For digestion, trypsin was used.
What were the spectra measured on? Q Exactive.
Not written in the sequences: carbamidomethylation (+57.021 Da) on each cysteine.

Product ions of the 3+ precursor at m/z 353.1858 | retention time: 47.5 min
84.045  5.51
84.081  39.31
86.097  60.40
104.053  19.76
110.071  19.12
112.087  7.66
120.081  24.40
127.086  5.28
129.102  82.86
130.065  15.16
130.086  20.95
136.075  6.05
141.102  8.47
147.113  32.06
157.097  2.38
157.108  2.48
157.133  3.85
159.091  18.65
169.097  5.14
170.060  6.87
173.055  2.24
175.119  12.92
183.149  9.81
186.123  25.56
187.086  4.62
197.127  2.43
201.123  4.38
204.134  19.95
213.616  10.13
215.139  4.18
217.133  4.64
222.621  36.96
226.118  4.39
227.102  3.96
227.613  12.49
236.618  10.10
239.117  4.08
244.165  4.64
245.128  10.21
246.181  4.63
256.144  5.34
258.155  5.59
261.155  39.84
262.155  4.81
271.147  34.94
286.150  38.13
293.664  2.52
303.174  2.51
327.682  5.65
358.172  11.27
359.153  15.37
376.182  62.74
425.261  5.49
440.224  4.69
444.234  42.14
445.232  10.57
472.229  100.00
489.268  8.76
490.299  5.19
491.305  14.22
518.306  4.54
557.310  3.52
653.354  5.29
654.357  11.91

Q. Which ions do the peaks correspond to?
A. 84.045 is E-18 immonium, 84.081 is K-17 immonium, 86.097 is L/I immonium, 112.087 is R-17 immonium, 129.102 is y_1-18, 130.086 is y_1-17, 147.113 is y_1, 159.091 is W immonium, 173.055 is internal N[Deamidated]G, 186.123 is y_2-18, 204.134 is y_2, 227.613 is b_3-18^2+, 236.618 is b_3^2+, 258.155 is a_2, 261.155 is y_3, 286.150 is b_2, 293.664 is y_6^2+, 358.172 is y_4-18, 359.153 is y_4-17, 376.182 is y_4, 444.234 is a_3, 472.229 is b_3, 489.268 is y_5

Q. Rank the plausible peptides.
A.
- REWPIN[Deamidated]GGK - confident

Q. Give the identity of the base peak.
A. Ion b_3 is the peak at m/z 472.229: the first 3 residues (REW), charge 1+.

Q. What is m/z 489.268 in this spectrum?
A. m/z 489.268 is labelled y_5, which refers to the last 5 residues (INGGK), charge 1+.

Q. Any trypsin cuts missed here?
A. 1, on the C-terminal side of R1.

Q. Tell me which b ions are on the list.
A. b2 and b3.